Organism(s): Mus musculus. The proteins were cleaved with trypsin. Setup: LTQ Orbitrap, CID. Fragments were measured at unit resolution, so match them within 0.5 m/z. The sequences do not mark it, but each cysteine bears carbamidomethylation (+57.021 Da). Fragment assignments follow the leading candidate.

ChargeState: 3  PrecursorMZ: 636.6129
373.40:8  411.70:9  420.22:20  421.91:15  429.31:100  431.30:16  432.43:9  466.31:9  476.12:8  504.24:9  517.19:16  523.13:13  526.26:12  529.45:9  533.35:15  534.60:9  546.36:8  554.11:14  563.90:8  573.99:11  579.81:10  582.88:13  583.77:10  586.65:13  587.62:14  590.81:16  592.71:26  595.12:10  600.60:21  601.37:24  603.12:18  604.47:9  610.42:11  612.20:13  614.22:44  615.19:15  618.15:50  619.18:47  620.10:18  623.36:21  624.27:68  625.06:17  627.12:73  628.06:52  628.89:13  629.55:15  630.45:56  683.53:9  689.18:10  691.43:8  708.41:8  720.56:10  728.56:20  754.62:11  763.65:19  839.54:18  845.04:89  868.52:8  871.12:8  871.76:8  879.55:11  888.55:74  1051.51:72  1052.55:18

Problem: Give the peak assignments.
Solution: b7++ = 429.31, b10++ +PPE = 590.81, b12++ +GQ = 683.53, b13++ +C = 763.65, b14++ +Y = 845.04, b15++ +S = 888.55, b9++ or y4-NH3 = 526.26, y9 or b9 = 1051.51

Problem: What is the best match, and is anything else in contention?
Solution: ENM[+15.9949]KLPQPPEGQCYSN
Assignment confidence: 99%
Competing matches: none